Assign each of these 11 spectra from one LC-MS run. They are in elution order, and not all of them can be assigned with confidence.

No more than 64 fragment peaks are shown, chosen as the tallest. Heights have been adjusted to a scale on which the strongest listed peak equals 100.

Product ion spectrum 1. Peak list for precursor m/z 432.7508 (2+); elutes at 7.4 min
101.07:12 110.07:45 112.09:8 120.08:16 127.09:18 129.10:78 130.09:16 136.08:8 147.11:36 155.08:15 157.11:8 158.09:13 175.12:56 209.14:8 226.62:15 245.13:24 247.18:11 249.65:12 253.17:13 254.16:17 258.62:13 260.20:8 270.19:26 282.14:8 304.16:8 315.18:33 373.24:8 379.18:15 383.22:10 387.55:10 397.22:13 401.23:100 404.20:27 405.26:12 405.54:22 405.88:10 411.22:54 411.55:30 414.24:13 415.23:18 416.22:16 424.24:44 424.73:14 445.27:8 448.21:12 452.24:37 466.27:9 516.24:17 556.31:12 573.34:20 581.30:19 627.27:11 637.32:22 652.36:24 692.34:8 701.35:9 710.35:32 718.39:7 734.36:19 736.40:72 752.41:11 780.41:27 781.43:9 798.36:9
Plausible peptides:
1. KYQQGLK (99%)
PTMs: none
Elemental formula: C39H65N11O11
Mass error: +0.6 ppm
Ions assigned: imm(Q) 101.07 | y(1)-H2O+ 129.10 | y(1)-NH3+ 130.09 | imm(Y) 136.08 | y(1)+ 147.11 | y(2)+ 260.20 | precursor-NH3++ 424.24 | y(4)+ 445.27 | y(5)-NH3+ 556.31 | y(5)+ 573.34 | b(6)+ 718.39 | y(6)+ 736.40
Another precursor seems to contribute: RPFPPGQHGM[+15.9949]R, charge 3, m/z 432.55; its peaks: y(1)+ 175.12 | b(2)+ 254.16 | y(3)+ 379.18 | b(3)+ 401.23 | b(6)+ 652.36 | b(7)+ 780.41 | y(7)+ 798.36

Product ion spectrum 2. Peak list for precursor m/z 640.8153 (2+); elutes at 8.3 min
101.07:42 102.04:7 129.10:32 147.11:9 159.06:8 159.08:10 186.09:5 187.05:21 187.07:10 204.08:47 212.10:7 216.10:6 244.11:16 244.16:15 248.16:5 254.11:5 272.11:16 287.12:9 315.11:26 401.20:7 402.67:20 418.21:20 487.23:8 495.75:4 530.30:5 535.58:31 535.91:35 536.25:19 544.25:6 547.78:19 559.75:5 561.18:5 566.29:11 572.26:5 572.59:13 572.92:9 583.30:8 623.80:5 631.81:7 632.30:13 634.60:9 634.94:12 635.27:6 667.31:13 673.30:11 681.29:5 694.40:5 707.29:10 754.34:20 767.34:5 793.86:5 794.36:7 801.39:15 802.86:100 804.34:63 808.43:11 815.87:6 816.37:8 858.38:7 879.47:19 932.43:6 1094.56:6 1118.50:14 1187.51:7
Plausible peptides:
1. DASQANKGFNTK (99%)
PTMs: none
Elemental formula: C53H85N17O20
Mass error: +0.3 ppm
Ions assigned: imm(Q) 101.07 | y(1)-H2O+ 129.10 | y(1)+ 147.11 | a(2)+ 159.08 | b(2)+ 187.07 | y(2)+ 248.16 | y(9)-NH3++ 495.75 | y(10)++ 547.78 | y(5)+ 566.29 | y(11)++ 583.30 | precursor-H2O++ 631.81 | precursor-NH3++ 632.30 | y(7)+ 808.43 | y(8)+ 879.47 | y(10)+ 1094.56

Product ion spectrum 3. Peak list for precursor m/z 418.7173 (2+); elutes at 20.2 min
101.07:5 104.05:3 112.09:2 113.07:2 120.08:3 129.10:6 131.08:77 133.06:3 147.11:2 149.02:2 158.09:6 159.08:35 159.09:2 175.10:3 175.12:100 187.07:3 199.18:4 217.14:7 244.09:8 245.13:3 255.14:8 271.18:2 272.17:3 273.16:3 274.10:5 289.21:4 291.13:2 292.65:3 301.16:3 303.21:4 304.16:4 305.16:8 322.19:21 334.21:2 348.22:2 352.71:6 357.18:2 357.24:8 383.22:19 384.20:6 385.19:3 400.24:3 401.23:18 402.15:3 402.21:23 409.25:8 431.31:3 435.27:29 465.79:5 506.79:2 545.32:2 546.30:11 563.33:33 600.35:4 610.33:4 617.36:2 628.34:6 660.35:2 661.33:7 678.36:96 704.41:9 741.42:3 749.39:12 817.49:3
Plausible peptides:
1. SADQLFR (99%)
PTMs: none
Elemental formula: C36H57N11O12
Mass error: +1.5 ppm
Ions assigned: imm(Q) 101.07 | imm(R-NH3) 112.09 | imm(F) 120.08 | a(2)+ 131.08 | y(1)-NH3+ 158.09 | b(2)+ 159.08 | y(1)+ 175.12 | internal AD 187.07 | internal DQ 244.09 | b(3)+ 274.10 | y(2)-NH3+ 305.16 | y(2)+ 322.19 | y(3)+ 435.27 | y(4)-NH3+ 546.30 | y(4)+ 563.33 | y(5)-H2O+ 660.35 | y(5)-NH3+ 661.33 | y(5)+ 678.36 | y(6)+ 749.39
Another precursor seems to contribute: VRVDGTLLLSADKKR, charge 4, m/z 418.50; its peaks: y(2)+ 303.21 | y(3)+ 431.31 | b(6)+ 628.34 | y(6)+ 704.41 | b(7)+ 741.42 | y(7)+ 817.49

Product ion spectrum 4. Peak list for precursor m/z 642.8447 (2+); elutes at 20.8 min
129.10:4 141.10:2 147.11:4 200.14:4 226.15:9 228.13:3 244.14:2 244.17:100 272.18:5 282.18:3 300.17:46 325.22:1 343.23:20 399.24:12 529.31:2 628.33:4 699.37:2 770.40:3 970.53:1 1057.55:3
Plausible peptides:
1. NLSSLAAPETPGK (90%)
PTMs: none
Elemental formula: C55H93N15O20
Mass error: +2.1 ppm
Ions assigned: y(1)-H2O+ 129.10 | y(1)+ 147.11 | a(2)+ 200.14 | b(2)+ 228.13 | y(6)+ 628.33 | y(7)+ 699.37 | y(8)+ 770.40 | y(10)+ 970.53 | y(11)+ 1057.55

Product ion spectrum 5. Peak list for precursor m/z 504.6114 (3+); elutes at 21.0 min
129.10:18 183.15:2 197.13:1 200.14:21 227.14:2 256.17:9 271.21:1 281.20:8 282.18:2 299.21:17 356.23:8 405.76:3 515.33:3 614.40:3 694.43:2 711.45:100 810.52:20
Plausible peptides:
1. VKLDKVEYFDAGK (60%)
Ions assigned: y(1)-H2O+ 129.10
Another precursor seems to contribute: AKVPVINLR, charge 2, m/z 505.33; its peaks: b(2)+ 200.14 | b(3)+ 299.21 | y(4)+ 515.33 | y(5)+ 614.40 | y(6)+ 711.45 | y(7)+ 810.52

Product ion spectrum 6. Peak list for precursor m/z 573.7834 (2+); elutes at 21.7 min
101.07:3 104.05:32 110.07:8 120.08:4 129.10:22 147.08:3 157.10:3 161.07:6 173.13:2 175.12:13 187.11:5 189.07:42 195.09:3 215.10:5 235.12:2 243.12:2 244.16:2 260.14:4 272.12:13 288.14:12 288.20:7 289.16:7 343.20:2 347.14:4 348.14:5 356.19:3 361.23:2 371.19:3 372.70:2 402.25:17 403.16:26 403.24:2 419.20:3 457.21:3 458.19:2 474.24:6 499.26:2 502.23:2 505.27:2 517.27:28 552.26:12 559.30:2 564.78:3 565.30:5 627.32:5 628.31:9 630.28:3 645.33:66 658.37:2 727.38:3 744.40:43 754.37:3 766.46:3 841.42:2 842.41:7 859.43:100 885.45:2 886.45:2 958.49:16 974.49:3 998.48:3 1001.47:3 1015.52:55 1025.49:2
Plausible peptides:
1. MGVDVQDINR (99%)
PTMs: none
Elemental formula: C46H79N15O17S
Mass error: +2.0 ppm
Ions assigned: imm(Q) 101.07 | imm(M) 104.05 | internal GV-CO 129.10 | internal GV 157.10 | a(2)+ 161.07 | y(1)+ 175.12 | internal VD-CO 187.11 | b(2)+ 189.07 | internal VD 215.10 | a(3)+ 260.14 | internal GVD 272.12 | b(3)+ 288.14 | y(2)+ 289.16 | internal GVDV 371.19 | y(6)++ 372.70 | y(3)+ 402.25 | b(4)+ 403.16 | internal DVQD 458.19 | a(5)+ 474.24 | y(4)-H2O+ 499.26 | b(5)+ 502.23 | y(4)+ 517.27 | precursor-H2O++ 564.78 | y(5)-H2O+ 627.32 | y(5)-NH3+ 628.31 | y(5)+ 645.33 | y(6)-NH3+ 727.38 | y(6)+ 744.40 | y(7)-H2O+ 841.42 | y(7)-NH3+ 842.41 | y(7)+ 859.43 | y(8)+ 958.49 | y(9)-NH3+ 998.48 | y(9)+ 1015.52

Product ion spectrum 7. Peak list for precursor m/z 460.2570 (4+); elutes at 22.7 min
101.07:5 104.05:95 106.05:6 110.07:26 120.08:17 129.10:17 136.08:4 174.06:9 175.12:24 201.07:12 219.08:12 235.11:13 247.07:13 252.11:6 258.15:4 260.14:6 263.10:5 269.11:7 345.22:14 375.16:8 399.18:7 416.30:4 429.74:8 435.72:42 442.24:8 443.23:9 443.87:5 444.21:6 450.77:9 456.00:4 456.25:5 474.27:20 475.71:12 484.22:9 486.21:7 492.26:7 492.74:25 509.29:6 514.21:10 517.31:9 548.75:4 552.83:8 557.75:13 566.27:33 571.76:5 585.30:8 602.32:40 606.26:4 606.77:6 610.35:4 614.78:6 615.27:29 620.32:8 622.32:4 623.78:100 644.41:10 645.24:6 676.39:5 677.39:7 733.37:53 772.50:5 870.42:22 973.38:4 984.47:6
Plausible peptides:
1. TRFSQNANFKDLLKR (90%)
PTMs: none
Elemental formula: C81H132N26O23
Mass error: +1.6 ppm
Ions assigned: imm(Q) 101.07 | imm(F) 120.08 | y(1)+ 175.12 | b(2)+ 258.15 | y(3)+ 416.30 | precursor-NH3++++ 456.00 | precursor-NH3++++ iso1 456.25 | b(4)+ 492.26 | y(8)++ 517.31 | y(9)++ 552.83 | b(5)+ 620.32 | y(5)+ 644.41 | y(6)+ 772.50
Another precursor seems to contribute: MDFNHMQEAVR, charge 3, m/z 459.87; its peaks: b(2)+ 247.07 | y(3)+ 345.22 | y(4)+ 474.27 | y(5)+ 602.32 | b(5)+ 645.24 | y(6)+ 733.37 | y(7)+ 870.42 | y(8)+ 984.47

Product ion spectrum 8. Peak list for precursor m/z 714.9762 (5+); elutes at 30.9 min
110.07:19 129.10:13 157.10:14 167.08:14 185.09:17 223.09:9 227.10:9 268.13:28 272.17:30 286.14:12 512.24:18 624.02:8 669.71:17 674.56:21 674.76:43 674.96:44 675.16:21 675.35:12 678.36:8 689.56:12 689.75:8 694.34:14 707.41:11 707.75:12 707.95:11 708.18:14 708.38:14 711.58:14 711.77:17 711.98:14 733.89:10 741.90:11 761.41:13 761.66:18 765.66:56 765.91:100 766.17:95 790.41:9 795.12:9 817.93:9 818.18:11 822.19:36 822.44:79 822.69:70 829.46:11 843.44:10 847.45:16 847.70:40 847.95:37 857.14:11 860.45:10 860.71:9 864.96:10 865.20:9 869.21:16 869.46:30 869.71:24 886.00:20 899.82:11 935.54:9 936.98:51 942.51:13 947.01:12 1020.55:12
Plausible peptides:
1. PSTPEPHEQWYVLHVLSGQENSVRDRIIRK (90%)
PTMs: none
Elemental formula: C158H248N48O47
Mass error: -1.3 ppm
Ions assigned: imm(H) 110.07 | y(1)-H2O+ 129.10 | a(2)+ 157.10 | b(2)-H2O+ 167.08 | b(2)+ 185.09 | b(3)-H2O+ 268.13 | b(3)+ 286.14 | b(5)+ 512.24 | y(16)+++ 624.02 | y(17)+++ 669.71 | y(18)+++ 707.41 | precursor-NH3^5 711.58 | precursor-NH3^5 iso1 711.77 | precursor-NH3^5 iso2 711.98 | y(14)++ 829.46 | y(15)++ 886.00 | y(16)++ 935.54 | y(23)+++ 942.51 | y(25)+++ 1020.55

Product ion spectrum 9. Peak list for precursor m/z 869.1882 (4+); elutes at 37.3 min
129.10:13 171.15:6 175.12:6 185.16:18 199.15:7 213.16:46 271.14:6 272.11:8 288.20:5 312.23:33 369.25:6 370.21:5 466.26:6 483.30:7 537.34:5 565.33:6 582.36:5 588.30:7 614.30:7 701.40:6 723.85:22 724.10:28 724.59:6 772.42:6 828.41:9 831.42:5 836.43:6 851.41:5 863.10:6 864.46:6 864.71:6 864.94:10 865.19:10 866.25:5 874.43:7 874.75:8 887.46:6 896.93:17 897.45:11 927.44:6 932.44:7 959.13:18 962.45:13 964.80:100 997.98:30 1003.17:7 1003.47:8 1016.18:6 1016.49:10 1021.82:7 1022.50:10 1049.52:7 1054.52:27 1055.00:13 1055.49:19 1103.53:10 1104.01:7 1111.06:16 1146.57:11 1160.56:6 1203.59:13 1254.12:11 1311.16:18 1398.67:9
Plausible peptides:
1. GTGVAKNLAEAQKWYERAAELGNEDALANVER (60%)
Ions assigned: y(1)+ 175.12 | y(5)+ 588.30 | y(6)+ 701.40 | y(7)+ 772.42 | b(24)+++ 863.10 | precursor-NH3++++ 864.94 | precursor-NH3++++ iso1 865.19 | y(8)+ 887.46 | y(9)+ 1016.49 | y(19)++ 1103.53

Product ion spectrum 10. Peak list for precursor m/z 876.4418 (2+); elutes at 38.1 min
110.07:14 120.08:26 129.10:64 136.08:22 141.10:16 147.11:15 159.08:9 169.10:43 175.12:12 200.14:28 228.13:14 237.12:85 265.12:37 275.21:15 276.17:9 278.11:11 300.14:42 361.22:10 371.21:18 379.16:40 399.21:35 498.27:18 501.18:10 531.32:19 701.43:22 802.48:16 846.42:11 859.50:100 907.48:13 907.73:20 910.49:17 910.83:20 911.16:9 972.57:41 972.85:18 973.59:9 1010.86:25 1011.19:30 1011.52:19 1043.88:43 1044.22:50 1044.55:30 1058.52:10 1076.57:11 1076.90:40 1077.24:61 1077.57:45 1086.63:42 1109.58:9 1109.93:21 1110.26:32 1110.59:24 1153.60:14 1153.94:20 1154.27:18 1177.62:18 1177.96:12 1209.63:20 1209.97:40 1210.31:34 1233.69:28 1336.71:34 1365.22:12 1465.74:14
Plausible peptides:
1. GGATECFNLGTGLGLSVR (99%)
PTMs: none
Elemental formula: C74H122N22O25S
Mass error: +1.0 ppm
Ions assigned: imm(F) 120.08 | y(1)+ 175.12 | internal GLG 228.13 | y(3)+ 361.22 | b(6)-H2O+ 501.18 | y(5)+ 531.32 | y(7)+ 701.43 | y(8)+ 802.48 | y(9)+ 859.50 | y(11)+ 1086.63 | y(12)+ 1233.69 | y(13)+ 1336.71 | y(14)+ 1465.74

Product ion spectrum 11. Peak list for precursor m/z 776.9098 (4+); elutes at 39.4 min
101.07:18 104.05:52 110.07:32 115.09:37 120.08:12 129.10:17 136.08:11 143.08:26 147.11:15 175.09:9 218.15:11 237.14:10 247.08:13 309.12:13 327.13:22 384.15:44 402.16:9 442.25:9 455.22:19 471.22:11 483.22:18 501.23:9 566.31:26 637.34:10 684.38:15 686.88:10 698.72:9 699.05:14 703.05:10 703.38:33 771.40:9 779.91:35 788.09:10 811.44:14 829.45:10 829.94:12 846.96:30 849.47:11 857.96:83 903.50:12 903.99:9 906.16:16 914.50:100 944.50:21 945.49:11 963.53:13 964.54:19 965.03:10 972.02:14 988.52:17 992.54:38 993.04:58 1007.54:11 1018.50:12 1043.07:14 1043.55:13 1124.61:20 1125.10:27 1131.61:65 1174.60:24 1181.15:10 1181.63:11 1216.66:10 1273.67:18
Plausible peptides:
1. AAMDGNLAIYAAHLPLDVHPAYGNNALLAK (99%)
PTMs: none
Elemental formula: C140H218N38O40S
Mass error: +6.0 ppm
Ions assigned: imm(M) 104.05 | imm(H) 110.07 | a(2)+ 115.09 | y(1)-H2O+ 129.10 | imm(Y) 136.08 | b(2)+ 143.08 | y(1)+ 147.11 | y(2)+ 218.15 | y(11)++ 566.31 | y(13)++ 684.38 | y(23)+++ 811.44 | y(16)++ 846.96 | y(17)++ 903.50 | y(26)+++ 906.16 | y(27)+++ 944.50 | y(9)+ 963.53 | y(18)++ 972.02 | y(19)++ 1007.54 | y(20)++ 1043.07 | y(21)++ 1124.61 | y(11)+ 1131.61 | y(22)++ 1181.15 | y(23)++ 1216.66

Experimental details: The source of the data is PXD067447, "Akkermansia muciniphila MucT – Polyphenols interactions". Sample from Akkermansia muciniphila ATCC BAA-835. Experimental condition: strain: MucT (ATCC BAA-835); material: cells; medium: basal medium; treatment: vehicle control; time: 12 h. Digestion: trypsin. Run on Orbitrap Exploris 480, fragmented with HCD.